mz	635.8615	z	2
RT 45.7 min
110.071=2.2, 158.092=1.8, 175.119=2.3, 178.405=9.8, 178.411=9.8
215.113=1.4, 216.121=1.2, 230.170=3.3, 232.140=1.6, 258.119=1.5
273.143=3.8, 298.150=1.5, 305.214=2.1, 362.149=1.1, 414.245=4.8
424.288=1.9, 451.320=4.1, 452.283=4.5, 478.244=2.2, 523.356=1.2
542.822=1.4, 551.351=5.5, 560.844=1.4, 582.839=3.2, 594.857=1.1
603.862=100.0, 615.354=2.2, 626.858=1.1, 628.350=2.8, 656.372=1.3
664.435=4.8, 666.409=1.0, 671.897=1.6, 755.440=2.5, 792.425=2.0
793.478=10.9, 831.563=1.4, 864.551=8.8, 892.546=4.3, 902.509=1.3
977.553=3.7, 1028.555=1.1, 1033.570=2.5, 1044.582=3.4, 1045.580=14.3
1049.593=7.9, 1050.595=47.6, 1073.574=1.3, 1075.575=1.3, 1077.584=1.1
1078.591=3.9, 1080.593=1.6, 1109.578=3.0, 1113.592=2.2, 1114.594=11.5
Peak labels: y(1) = 175.12; y(2) = 232.14; y(4) = 478.24; b(1) = 452.28; b(2) = 551.35; b(3) = 664.44; b(4) = 793.48; b(5) = 892.55; y(1)-NH3 = 158.09; y(2)-NH3 = 215.11; y(3)-NH3 = 362.15; y(4)-CH4SO = 414.25; y(6)-CH4SO = 656.37; y(7)-CH4SO = 755.44; b(7)-H2O = 1078.59; a(1) = 424.29; a(2) = 523.36; a(5) = 864.55; precursor-CH4SO 2+ = 603.86; precursor-H2O 2+ = 626.86; tag ion = 305.21
Matches: {"(tmtpro)-FVLEVM(ox)GR": "fairly confident, 90%"}
Calculated mass: 1269.7076 Da; Mass error: +0.7 ppm; Bonds covered: 7 of 7; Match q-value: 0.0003; Observed mass: 1269.708 Da

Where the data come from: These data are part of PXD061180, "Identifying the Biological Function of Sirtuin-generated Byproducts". Derived from Homo sapiens. Recorded for this sample: strain: HCT116; material: cell lysate; extract: soluble fraction after 48-58 °C heat gradient; multiplexed treatments: water control, O-acetyl-ADP-ribose, ADP-ribose, nicotinamide, NAD, AMP (1 mM each). Proteins were digested with trypsin. Spectra were acquired by HCD fragmentation; the instrument was Orbitrap Fusion Lumos.